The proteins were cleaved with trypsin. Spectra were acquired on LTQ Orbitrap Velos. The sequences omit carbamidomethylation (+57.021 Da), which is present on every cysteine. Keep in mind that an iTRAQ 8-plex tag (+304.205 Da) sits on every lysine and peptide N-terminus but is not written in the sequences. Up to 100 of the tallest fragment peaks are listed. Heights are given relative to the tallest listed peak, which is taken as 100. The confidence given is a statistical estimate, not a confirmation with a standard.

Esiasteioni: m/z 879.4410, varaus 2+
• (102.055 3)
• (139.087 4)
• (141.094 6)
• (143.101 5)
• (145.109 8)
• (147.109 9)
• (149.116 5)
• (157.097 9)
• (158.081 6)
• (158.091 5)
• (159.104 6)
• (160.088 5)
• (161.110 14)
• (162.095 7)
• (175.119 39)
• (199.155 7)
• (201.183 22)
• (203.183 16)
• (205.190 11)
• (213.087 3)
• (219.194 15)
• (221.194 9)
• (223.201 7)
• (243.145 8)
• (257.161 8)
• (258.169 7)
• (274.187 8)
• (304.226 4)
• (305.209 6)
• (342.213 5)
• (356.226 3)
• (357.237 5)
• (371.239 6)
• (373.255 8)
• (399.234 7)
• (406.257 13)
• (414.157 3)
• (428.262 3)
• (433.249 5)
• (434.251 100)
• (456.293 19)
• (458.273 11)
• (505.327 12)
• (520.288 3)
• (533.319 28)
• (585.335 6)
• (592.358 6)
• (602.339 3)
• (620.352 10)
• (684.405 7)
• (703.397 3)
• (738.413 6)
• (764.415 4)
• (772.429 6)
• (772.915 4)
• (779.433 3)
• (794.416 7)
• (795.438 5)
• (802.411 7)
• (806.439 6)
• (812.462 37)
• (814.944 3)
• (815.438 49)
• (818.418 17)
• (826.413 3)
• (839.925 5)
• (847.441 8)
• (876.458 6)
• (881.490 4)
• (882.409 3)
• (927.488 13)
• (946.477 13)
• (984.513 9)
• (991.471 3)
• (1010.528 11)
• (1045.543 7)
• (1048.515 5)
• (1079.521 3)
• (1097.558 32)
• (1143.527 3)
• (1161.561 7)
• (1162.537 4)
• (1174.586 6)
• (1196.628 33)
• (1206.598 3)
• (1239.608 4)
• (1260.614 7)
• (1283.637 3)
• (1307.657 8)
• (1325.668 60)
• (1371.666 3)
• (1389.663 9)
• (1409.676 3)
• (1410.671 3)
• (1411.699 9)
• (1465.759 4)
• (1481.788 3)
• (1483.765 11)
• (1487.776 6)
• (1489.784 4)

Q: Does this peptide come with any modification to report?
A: Yep: oxidation on M4 and oxidation on M9.

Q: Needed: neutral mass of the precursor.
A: 1756.867 Da, where the mass equals 2 times (m/z − 1.00728).

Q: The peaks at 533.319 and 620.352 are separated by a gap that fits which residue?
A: A difference of 87.033 is observed; it matches serine (S), residue mass 87.032.

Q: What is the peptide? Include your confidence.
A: EVSM[+15.9949]DQVEM[+15.9949]VVR [very strong]

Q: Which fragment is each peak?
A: 102.055 imm(E), 158.091 y1-NH3+, 175.119 y1+, 257.161 y2-NH3+, 274.187 y2+, 305.209 cleaved tag, 356.226 y3-NH3+, 373.255 y3+, 406.257 a1+, 434.251 b1+, 456.293 y4-CH4SO+, 505.327 a2+, 520.288 y4+, 533.319 b2+, 585.335 y5-CH4SO+, 592.358 a3+, 602.339 b3-H2O+, 620.352 b3+, 812.462 y7-CH4SO+, 818.418 b5-CH4SO+, 847.441 parent-CH4SO++, 876.458 y7+, 882.409 b5+, 927.488 y8-CH4SO+, 946.477 b6-CH4SO+, 991.471 y8+, 1045.543 b7-CH4SO+, 1174.586 b8-CH4SO+, 1260.614 y11-CH4SO+

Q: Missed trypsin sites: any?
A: No missed sites.

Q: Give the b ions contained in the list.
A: b1, b2, b3 and b5.

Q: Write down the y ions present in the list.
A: y1, y2, y3, y4, y7 and y8.

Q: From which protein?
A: Uncharacterized protein (PHATRDRAFT_44908, B7FW30), residues 682 to 693.